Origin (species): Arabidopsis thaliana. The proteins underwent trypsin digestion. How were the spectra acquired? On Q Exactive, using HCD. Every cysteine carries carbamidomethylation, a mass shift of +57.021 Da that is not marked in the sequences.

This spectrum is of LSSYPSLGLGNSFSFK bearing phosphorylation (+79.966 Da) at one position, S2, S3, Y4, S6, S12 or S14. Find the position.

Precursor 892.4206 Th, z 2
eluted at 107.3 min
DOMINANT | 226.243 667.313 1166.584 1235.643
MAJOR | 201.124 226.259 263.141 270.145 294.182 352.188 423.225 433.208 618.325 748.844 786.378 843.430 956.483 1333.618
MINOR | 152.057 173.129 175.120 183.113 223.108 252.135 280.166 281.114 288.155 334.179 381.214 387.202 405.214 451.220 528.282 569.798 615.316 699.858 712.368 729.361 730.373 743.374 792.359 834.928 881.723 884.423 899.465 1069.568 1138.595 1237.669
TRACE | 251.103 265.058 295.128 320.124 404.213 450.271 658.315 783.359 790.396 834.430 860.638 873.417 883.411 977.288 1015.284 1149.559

The peptide is LSSYPS[Phospho]LGLGNSFSFK; the site is S6. With the modification on S6 there is a fit to b4 at 451.220, y12^2+ at 667.313 and y12 at 1333.618; with it on Y4 there is not. The evidence from y12^2+ at 667.313, y13^2+ at 748.844 and y12 at 1333.618 fits S6 and not S3. Agreement with b2 at 201.124, y12^2+ at 667.313 and y12 at 1333.618 is found for S6 but not for S2.

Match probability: 0.99
Peak assignments: 294.182 [y2 +FK], 381.214 [y3 +S], 528.282 [y4 +F], 615.316 [y5 +S], 729.361 [y6 +N], 786.378 [y7 +G], 899.465 [y8 +L], 956.483 [y9 +G], 1069.568 [y10 +L], 1333.618 [y12 +PS[Phospho]], 667.313 [y12^2+], 748.844 [y13^2+ +Y], 792.359 [y14^2+ +S], 201.124 [b2 +LS], 288.155 [b3 +S], 451.220 [b4 +Y], 1138.595 [y11-H3PO4], 569.798 [y11-H3PO4^2+], 1235.643 [y12-H3PO4], 618.325 [y12-H3PO4^2+], 699.858 [y13-H3PO4^2+], 743.374 [y14-H3PO4^2+], 783.359 [y14-H2O^2+], 183.113 [b2-H2O], 270.145 [b3-H2O], 433.208 [b4-H2O], 730.373 [b7-H3PO4], 173.129 [a2], 423.225 [a4], 843.430 [precursor-H3PO4^2+], 883.411 [precursor-H2O^2+], 223.108 [int. SY-CO], 251.103 [int. SY], 265.058 [int. PS[Phospho]]